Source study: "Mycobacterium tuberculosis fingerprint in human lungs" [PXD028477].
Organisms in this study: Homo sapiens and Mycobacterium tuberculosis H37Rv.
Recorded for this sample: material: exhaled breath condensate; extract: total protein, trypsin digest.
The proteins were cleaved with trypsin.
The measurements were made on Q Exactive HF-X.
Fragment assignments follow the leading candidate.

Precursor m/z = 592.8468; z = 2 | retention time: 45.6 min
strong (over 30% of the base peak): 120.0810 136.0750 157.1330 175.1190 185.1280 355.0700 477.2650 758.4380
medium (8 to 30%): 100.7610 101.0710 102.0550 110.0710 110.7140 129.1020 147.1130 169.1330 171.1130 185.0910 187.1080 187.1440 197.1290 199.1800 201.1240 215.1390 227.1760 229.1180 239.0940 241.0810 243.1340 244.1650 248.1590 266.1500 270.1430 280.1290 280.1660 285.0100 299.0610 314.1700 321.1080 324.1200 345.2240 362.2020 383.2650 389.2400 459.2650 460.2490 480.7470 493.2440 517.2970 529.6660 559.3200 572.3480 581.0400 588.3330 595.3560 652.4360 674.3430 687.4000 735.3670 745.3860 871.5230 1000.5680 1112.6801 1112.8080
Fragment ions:
- 147.11: y1
- 389.24: y3
- 517.30: y4
- 588.33: y5
- 687.40: y6
- 758.44: y7
- 871.52: y8
- 1000.57: y9
- 185.13: b2
- 314.17: b3
- 129.10: y1-H2O
- 157.13: a2
- 101.07: imm(Q)
- 102.06: imm(E)
Possible identities:
#1 ALELAVAQIEK, 0.99
Modified residues: none | Formula: C53H93N13O17 | Precursor error: -1.8 ppm | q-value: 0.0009 | Order not fixed by the main ion series: A1-L2, I9-E10